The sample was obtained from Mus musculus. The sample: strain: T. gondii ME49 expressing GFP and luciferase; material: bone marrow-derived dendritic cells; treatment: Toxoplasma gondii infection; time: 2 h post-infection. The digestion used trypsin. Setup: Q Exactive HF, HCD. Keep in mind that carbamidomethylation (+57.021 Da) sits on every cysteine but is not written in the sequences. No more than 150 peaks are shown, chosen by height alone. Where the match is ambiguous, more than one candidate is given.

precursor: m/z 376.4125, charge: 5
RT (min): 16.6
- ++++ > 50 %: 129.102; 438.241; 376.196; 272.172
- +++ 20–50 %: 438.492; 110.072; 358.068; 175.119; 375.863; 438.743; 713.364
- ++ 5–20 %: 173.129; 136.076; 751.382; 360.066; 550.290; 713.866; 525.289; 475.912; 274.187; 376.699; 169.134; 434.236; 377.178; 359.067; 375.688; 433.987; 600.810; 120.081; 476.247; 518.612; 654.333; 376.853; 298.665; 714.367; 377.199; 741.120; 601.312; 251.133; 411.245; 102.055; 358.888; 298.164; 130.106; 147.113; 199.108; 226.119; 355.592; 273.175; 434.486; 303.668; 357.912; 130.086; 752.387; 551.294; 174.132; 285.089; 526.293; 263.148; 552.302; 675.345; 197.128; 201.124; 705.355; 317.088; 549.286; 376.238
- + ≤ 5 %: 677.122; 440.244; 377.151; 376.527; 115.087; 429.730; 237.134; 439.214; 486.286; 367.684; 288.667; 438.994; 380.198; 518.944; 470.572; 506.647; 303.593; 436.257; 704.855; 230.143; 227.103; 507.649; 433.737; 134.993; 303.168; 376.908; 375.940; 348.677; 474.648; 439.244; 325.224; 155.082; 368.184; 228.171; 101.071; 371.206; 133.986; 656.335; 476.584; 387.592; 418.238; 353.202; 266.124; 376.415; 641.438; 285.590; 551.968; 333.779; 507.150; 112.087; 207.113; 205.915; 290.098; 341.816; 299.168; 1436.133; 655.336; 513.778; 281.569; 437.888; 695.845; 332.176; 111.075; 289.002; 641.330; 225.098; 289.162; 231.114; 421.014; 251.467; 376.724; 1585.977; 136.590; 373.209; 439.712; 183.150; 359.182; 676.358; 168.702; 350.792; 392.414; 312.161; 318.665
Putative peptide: KPVKPQSSFKPENHVR (prob. 0.99)
Theoretical neutral mass: 1877.0272 Da
Protein match: Protein PRRC2C (Prrc2c, Q3TLH4)
Measured neutral mass: 1877.026 Da
Ions assigned: 101.071: immonium Q; 102.055: immonium E; 110.072: immonium H; 111.075: immonium H M+1; 112.087: immonium R-NH3; 120.081: immonium F; 175.119: y1; 251.133: y6+++; 251.467: y6+++ M+1; 263.148: y4++; 274.187: y2; 318.665: y5-H2O++; 325.224: b3; 350.792: y15^5; 367.684: y6-NH3++; 368.184: y6-NH3++ M+1; 376.415: p^5; 411.245: y3; 418.238: b8-NH3++; 440.244: y7++; 475.912: y12+++; 476.247: y12+++ M+1; 476.584: y12+++ M+2; 513.778: y8++; 518.612: y13+++; 518.944: y13+++ M+1; 525.289: y4; 526.293: y4 M+1; 600.810: y10++; 601.312: y10++ M+1; 654.333: y5; 655.336: y5 M+1; 675.345: int PQSSFK; 704.855: y12-NH3++; 705.355: y12-NH3++ M+1; 713.364: y12++; 713.866: y12++ M+1; 714.367: y12++ M+2; 751.382: y6; 752.387: y6 M+1